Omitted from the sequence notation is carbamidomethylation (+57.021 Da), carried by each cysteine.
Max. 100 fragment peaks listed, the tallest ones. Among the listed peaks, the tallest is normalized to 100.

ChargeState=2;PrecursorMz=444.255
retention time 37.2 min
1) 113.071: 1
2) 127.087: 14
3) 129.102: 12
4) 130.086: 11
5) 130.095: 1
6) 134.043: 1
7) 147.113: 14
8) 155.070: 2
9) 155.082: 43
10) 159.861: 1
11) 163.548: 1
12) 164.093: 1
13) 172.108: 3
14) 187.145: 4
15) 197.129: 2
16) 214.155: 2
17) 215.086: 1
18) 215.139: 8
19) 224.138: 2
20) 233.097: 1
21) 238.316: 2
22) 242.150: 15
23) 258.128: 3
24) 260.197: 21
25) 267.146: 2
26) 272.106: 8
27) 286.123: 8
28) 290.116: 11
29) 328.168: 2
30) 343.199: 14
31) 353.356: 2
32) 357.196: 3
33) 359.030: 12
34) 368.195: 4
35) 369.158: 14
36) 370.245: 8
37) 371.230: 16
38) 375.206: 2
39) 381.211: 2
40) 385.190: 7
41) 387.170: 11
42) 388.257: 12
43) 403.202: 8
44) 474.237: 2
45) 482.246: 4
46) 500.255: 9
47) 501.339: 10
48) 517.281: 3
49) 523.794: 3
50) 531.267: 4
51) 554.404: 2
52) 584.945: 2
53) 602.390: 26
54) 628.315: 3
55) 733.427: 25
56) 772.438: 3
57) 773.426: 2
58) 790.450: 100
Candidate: PGMTLQLK (0.99)
Mods: none | Elemental formula: C39H70N10O11S | Calculated mass: 886.4946 Da | Source protein: Surfactant-associated protein 2 (SFTA2, Q6UW10) | Organism: Homo sapiens
Explained peaks:
790.450  y7
155.082  b2
602.390  y5
733.427  y6
260.197  y2
371.230  y3-NH3
242.150  int(LQ)
369.158  b4-H2O
343.199  int(TLQ)
147.113  y1
127.087  a2
388.257  y3
129.102  y1-H2O
130.086  y1-NH3
387.170  b4
290.116  int(GMT)
501.339  y4
500.255  b5
370.245  y3-H2O
272.106  int(GMT-H2O)
286.123  b3
403.202  int(GMTL)
215.139  int(TL)
482.246  b5-H2O
187.145  int(TL-CO)
628.315  b6
258.128  a3
772.438  y7-H2O
773.426  y7-NH3
474.237  int(MTLQ)
214.155  int(LQ-CO)
197.129  int(TL-H2O)
233.097  int(MT)
215.086  int(MT-H2O)

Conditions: The sample was prepared from Homo sapiens. Spectra were acquired by HCD fragmentation.